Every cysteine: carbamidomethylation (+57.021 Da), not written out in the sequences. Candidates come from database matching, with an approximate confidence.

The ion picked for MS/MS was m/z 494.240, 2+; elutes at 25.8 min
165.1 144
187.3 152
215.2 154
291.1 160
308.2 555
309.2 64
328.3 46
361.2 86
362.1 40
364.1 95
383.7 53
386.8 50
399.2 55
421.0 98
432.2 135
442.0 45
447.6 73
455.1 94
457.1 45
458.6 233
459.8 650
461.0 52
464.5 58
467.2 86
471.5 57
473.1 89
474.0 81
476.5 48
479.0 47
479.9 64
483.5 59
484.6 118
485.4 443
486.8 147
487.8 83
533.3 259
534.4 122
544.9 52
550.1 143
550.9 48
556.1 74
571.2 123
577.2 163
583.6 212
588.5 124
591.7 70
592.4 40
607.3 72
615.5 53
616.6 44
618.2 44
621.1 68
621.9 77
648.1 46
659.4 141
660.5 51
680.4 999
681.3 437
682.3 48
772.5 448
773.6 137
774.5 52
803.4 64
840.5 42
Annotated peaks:
mz,ion
361.2,y3
432.2,y4
533.3,y5
680.4,y6
840.5,y7
421.0,y7^2+
308.2,b2
455.1,b3
485.4,p-H2O^2+
534.4,y5 M+1
681.3,y6 M+1
Possible sequences:
- FCFTASVR	99%
Bond coverage: 5 of 7; Observed mass: 986.465 Da; Order not fixed by the main ion series: S6-R8

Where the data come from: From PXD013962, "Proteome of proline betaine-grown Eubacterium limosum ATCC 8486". Species of origin: Eubacterium limosum. Recorded for this sample: strain: ATCC 8486; material: cells; medium: defined medium with 50 mM proline betaine; treatment: growth substrate proline betaine. Proteins were proteolysed with trypsin. Mass spectrometer used: Orbitrap Fusion. Fragment tolerance: 0.5 m/z.